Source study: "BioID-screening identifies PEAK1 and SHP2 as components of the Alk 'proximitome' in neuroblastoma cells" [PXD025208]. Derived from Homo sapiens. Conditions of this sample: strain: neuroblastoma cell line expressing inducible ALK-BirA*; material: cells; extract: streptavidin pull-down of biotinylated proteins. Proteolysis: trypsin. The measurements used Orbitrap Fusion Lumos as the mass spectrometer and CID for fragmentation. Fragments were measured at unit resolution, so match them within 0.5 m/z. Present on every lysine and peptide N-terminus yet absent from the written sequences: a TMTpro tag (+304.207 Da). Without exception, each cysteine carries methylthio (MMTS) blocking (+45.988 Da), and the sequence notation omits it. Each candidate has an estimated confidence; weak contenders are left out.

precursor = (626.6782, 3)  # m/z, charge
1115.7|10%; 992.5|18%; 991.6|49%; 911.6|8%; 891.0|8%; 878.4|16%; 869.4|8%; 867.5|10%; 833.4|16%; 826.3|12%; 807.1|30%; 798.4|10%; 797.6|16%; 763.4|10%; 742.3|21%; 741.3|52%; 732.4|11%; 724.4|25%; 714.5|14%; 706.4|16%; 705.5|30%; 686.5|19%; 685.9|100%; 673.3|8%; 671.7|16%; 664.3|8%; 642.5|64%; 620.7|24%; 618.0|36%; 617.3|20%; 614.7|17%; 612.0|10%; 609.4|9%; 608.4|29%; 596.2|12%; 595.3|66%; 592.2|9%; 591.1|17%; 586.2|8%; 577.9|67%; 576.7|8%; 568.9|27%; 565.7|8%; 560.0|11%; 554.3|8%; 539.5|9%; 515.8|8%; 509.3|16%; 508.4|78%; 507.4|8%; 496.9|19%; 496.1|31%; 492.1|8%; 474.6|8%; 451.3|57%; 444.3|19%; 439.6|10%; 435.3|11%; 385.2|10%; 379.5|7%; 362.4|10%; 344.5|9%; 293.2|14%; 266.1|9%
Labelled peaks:
685.9	b9 2+
508.4	y2
577.9	b7 2+
595.3	y3
642.5	b8 2+
451.3	y1
991.6	b6
496.1	b6 2+
705.5	b10-H2O 2+
568.9	b7-H2O 2+
724.4	y4
620.7	precursor-H2O 3+
444.3	y5 2+
992.5	b6 13C
509.3	y2 13C
878.4	b5
714.5	b10 2+
596.2	y3 13C
763.4	b4
1115.7	y7
664.3	b3
507.4	a2
Top candidate: MVEVDIYESGK
Confidence: 99%
Mods: only the fixed ones | Chemical formula: C71[13C]14H138N14[15N]4O26S | Mass error: +1.4 ppm | Share of listed intensity explained: 56% | Cleavages seen: 8 of 10 | Protein: Threonylcarbamoyladenosine tRNA methylthiotransferase (CDKAL1, Q5VV42) | Species: Homo sapiens | Neutral mass: 1877.013 Da | Order not shown by the fragments: M1-E3